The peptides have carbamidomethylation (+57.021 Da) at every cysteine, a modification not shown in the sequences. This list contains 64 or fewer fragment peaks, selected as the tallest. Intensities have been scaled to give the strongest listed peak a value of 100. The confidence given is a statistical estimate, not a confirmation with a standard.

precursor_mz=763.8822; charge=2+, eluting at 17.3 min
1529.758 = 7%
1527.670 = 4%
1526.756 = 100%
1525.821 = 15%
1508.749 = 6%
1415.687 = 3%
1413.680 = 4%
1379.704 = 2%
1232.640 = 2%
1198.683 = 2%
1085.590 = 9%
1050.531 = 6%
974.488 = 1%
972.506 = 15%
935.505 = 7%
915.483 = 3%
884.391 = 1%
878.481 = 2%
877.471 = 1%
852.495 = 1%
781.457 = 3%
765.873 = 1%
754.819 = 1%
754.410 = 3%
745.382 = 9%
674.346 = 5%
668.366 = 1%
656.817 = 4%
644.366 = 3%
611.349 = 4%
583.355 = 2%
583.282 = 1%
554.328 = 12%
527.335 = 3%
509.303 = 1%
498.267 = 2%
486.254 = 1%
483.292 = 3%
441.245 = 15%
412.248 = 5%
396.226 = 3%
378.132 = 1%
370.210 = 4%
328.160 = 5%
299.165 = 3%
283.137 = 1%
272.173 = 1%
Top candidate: LTFDDGPHGTLTPR
Certainty: 0.90
Elemental formula: C67H103N19O22
Precursor error: -1.7 ppm
Share of listed intensity explained: 45%
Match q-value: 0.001
Source protein: Polysaccharide deacetylase (Amuc_1500, B2UL49)
Species: Akkermansia muciniphila
Residues the ladder does not order: P7-H8, G9-T12, P13-R14
Peaks accounted for:
272.173  y2
644.366  y6
878.481  y8
935.505  y9
1050.531  y10
583.282  y11^2
656.817  y12^2
1413.680  y13
1526.756  precursor

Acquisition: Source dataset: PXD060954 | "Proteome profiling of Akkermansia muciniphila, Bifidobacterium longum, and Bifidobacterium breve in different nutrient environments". The sample originates from Akkermansia muciniphila ATCC BAA-835. The protein sample was treated with trypsin for digestion. The peptides were measured on timsTOF Pro.